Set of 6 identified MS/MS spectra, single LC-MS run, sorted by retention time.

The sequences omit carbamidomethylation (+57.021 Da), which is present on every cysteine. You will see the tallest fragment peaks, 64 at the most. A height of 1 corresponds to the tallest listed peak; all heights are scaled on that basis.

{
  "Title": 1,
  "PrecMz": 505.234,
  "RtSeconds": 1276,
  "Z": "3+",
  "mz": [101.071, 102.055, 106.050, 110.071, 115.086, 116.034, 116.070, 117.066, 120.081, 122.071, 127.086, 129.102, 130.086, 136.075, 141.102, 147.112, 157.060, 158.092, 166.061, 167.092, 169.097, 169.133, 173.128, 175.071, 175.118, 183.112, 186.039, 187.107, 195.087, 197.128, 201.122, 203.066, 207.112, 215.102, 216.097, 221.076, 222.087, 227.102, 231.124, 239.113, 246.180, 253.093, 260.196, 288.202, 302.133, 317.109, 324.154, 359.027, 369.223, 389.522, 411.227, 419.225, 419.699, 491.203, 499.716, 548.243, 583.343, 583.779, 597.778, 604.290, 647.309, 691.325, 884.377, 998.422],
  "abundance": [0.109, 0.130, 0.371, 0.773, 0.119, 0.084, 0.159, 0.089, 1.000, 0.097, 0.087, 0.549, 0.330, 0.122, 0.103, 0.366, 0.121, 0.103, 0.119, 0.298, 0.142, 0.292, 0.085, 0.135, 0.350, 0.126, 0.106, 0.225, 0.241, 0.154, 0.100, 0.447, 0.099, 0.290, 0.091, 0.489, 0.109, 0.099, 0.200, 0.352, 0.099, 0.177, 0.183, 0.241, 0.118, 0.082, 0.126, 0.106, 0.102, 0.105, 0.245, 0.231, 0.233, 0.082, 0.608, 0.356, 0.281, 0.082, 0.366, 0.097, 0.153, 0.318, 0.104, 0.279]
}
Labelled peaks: {"106.05": "y1 +S", "221.08": "y2 +D", "884.38": "b10", "998.42": "b11 +N", "499.72": "b11^2+", "548.24": "b12^2+ +P", "597.78": "b13^2+ +V", "647.31": "b14^2+ +V", "203.07": "y2-H2O", "302.13": "y3-H2O", "491.20": "b11-NH3^2+", "216.10": "internal GAS", "110.07": "imm. H"}
Sequence: KHDGASSSGGNPVVDS (good, 90%)
Share of listed intensity explained: 30%; Observed mass: 1512.680 Da

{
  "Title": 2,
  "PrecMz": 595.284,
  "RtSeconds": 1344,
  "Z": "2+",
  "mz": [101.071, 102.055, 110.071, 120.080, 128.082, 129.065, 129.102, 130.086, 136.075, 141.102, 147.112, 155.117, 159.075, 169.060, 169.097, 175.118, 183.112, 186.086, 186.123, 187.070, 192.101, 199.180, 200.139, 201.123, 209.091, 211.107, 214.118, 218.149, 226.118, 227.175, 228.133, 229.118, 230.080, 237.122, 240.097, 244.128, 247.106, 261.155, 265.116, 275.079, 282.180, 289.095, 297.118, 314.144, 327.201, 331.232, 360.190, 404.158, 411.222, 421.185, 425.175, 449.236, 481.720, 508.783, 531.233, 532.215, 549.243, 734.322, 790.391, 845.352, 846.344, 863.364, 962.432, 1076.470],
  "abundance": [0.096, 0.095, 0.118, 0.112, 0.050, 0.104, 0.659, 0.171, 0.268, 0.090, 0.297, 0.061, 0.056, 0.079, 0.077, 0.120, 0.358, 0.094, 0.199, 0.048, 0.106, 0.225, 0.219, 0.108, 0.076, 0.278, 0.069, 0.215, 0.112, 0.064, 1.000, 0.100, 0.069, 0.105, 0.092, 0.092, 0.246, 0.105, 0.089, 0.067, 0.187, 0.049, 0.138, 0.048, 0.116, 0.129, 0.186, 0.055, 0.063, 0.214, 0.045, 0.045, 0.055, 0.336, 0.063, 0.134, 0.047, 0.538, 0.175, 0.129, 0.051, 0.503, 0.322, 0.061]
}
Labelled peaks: {"147.11": "y1 +K", "261.16": "y2 +N", "421.19": "y3 +C", "549.24": "y4 +Q", "734.32": "y6 +GQ", "863.36": "y7 +E", "962.43": "y8 +V", "481.72": "y8^2+", "1076.47": "y9 +N", "228.13": "b2 +LN", "327.20": "b3 +V", "129.10": "y1-H2O", "130.09": "y1-NH3", "244.13": "y2-NH3", "404.16": "y3-NH3", "531.23": "y4-H2O", "532.22": "y4-NH3", "845.35": "y7-H2O", "846.34": "y7-NH3", "211.11": "b2-NH3", "200.14": "a2", "159.08": "internal EG-CO", "169.06": "internal EG-H2O", "186.09": "internal GQ", "186.12": "internal NV-CO", "187.07": "internal EG", "201.12": "internal VE-CO", "214.12": "internal NV", "229.12": "internal VE", "275.08": "internal CN", "289.10": "internal QC", "314.14": "internal GQQ", "101.07": "imm. Q", "102.06": "imm. E"}
Sequence: LNVEGQQCNK (firm, 99%)
Share of listed intensity explained: 60%; Observed mass: 1188.553 Da

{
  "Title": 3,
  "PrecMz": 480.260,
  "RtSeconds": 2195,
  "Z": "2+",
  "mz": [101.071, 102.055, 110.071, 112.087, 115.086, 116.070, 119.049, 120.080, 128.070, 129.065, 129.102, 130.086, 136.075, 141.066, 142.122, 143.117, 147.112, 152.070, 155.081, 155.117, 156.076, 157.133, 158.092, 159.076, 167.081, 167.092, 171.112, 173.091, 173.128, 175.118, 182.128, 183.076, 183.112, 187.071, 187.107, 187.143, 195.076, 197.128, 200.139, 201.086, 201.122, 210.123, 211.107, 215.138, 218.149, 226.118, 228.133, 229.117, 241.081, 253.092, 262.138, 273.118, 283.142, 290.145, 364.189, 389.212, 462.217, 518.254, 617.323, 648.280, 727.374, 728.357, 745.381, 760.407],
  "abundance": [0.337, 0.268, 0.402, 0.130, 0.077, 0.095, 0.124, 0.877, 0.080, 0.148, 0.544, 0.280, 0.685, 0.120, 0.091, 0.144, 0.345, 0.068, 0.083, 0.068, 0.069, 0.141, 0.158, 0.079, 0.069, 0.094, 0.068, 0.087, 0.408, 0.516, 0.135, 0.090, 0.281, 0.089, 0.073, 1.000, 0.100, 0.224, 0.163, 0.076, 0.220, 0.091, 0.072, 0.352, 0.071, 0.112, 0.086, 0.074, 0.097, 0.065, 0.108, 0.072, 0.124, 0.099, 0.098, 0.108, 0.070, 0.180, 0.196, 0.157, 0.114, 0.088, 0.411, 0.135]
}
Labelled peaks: {"175.12": "y1 +R", "290.15": "y2 +D", "389.21": "y3 +V", "518.25": "y4 +E", "617.32": "y5 +V", "745.38": "y6 +Q", "215.14": "b2 +TI", "158.09": "y1-NH3", "273.12": "y2-NH3", "727.37": "y6-H2O", "728.36": "y6-NH3", "364.19": "y6-H2O^2+", "197.13": "b2-H2O", "187.14": "a2", "101.07": "imm. Q", "102.06": "imm. E", "112.09": "imm. R-NH3"}
Sequence: TIQVEVDR (firm, 99%)
Share of listed intensity explained: 36%; Observed mass: 958.505 Da

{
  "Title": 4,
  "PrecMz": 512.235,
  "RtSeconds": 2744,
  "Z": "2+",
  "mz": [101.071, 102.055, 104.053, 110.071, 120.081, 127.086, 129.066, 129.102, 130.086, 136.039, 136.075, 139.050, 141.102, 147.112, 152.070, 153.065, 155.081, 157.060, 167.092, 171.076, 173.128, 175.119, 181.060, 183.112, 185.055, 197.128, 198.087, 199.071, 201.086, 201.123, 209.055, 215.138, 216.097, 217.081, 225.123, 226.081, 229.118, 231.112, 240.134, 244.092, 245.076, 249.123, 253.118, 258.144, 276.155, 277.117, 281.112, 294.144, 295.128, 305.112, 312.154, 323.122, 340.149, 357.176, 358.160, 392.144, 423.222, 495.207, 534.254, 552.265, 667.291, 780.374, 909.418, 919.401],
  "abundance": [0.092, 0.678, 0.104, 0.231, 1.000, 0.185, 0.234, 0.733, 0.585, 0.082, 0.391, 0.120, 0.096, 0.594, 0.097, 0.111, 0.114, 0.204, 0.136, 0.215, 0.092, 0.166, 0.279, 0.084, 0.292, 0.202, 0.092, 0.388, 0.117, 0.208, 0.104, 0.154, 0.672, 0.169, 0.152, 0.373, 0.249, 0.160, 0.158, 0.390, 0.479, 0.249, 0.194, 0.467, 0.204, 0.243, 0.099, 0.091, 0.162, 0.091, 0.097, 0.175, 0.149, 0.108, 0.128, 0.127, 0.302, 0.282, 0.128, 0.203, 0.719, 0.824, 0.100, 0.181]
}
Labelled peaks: {"147.11": "y1 +K", "276.16": "y2 +E", "423.22": "y3 +F", "552.27": "y4 +E", "667.29": "y5 +D", "780.37": "y6 +L", "909.42": "y7 +E", "244.09": "b2 +NE", "357.18": "b3 +L", "129.10": "y1-H2O", "130.09": "y1-NH3", "258.14": "y2-H2O", "534.25": "y4-H2O", "226.08": "b2-H2O", "340.15": "b3-NH3", "216.10": "a2", "201.12": "internal LD-CO", "217.08": "internal DE-CO", "229.12": "internal LD", "245.08": "internal DE", "249.12": "internal EF-CO", "277.12": "internal EF", "358.16": "internal ELD", "392.14": "internal DEF", "102.06": "imm. E", "120.08": "imm. F"}
Sequence: NELDEFEK (firm, 99%)
Share of listed intensity explained: 62%; Observed mass: 1022.455 Da

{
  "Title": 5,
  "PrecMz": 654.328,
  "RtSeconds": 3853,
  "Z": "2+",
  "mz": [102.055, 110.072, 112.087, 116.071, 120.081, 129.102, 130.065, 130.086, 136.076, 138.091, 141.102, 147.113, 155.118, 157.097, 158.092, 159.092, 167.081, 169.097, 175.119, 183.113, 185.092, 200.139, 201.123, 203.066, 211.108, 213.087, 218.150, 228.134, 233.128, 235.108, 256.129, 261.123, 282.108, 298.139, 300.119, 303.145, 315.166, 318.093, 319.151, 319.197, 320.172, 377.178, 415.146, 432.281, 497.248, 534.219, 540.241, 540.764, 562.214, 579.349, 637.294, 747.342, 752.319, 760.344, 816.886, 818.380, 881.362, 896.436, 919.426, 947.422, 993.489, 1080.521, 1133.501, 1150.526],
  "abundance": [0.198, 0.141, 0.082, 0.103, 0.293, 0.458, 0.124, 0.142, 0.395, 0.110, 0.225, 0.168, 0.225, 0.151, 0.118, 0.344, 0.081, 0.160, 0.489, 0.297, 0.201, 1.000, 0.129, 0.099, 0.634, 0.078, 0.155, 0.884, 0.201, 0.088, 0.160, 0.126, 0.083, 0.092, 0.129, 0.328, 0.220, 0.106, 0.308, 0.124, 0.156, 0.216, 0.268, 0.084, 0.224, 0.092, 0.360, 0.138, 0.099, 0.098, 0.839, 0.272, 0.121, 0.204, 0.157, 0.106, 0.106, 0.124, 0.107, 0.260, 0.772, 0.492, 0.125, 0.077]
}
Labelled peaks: {"147.11": "y1 +K", "218.15": "y2 +A", "319.20": "y3 +T", "432.28": "y4 +L", "579.35": "y5 +F", "896.44": "y8 +SDD", "993.49": "y9 +P", "497.25": "y9^2+", "1080.52": "y10 +S", "540.76": "y10^2+", "228.13": "b2 +NL", "315.17": "b3 +S", "129.10": "y1-H2O", "130.09": "y1-NH3", "201.12": "y2-NH3", "211.11": "b2-NH3", "298.14": "b3-NH3", "200.14": "a2", "282.11": "internal PSD-H2O", "300.12": "internal PSD", "318.09": "internal SDD", "415.15": "internal PSDD", "562.21": "internal PSDDF", "120.08": "imm. F"}
Sequence: NLSPSDDFLTAK (firm, 99%)
Share of listed intensity explained: 46%; Observed mass: 1306.641 Da

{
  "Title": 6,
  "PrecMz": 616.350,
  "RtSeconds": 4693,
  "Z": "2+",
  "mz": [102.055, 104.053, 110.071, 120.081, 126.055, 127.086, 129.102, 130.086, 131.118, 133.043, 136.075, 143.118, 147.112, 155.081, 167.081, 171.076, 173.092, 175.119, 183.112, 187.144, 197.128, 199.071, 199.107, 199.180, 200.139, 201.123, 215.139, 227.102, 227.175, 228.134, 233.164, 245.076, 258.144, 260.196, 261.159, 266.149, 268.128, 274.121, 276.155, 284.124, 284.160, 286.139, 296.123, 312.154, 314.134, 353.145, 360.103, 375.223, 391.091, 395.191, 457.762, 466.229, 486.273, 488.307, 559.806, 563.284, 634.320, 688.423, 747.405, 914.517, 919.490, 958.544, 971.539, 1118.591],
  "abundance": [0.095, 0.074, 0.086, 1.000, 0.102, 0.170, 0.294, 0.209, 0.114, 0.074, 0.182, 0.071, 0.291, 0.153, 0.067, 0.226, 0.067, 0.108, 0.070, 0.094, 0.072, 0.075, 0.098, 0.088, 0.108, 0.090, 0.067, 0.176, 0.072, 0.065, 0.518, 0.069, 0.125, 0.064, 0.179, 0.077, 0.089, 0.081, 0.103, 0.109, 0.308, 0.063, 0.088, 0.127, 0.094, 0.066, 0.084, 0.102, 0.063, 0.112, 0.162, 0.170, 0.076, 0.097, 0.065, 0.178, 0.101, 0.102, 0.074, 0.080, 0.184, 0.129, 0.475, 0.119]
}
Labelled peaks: {"147.11": "y1 +K", "276.16": "y2 +E", "375.22": "y3 +V", "488.31": "y4 +I", "688.42": "y6 +SI", "914.52": "y8 +PE", "457.76": "y8^2+", "971.54": "y9 +G", "486.27": "y9^2+", "559.81": "y10^2+ +F", "261.16": "b2 +IF", "129.10": "y1-H2O", "130.09": "y1-NH3", "258.14": "y2-H2O", "233.16": "a2", "127.09": "internal GP-CO", "155.08": "internal GP", "183.11": "internal SI-H2O", "199.11": "internal PE-CO", "199.18": "internal II-CO", "201.12": "internal SI", "227.10": "internal PE", "227.18": "internal II", "284.12": "internal GPE", "296.12": "internal PES-H2O", "314.13": "internal PES", "102.06": "imm. E", "120.08": "imm. F"}
Sequence: IFGPESIIVEK (firm, 99%)
Share of listed intensity explained: 58%; Observed mass: 1230.685 Da

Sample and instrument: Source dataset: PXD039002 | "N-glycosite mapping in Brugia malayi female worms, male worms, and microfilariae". The sample derives from Brugia malayi. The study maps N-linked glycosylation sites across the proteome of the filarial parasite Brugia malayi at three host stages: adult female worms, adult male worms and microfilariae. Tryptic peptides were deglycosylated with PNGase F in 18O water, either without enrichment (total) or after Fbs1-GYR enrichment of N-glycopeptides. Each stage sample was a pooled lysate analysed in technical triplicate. Sample conditions: material: microfilariae; time: microfilariae; treatment: PNGase F deglycosylation in 18O water; extract: total tryptic peptides (no enrichment). The enzyme used for digestion was trypsin. MS2 spectra: HCD, acquired on Q Exactive.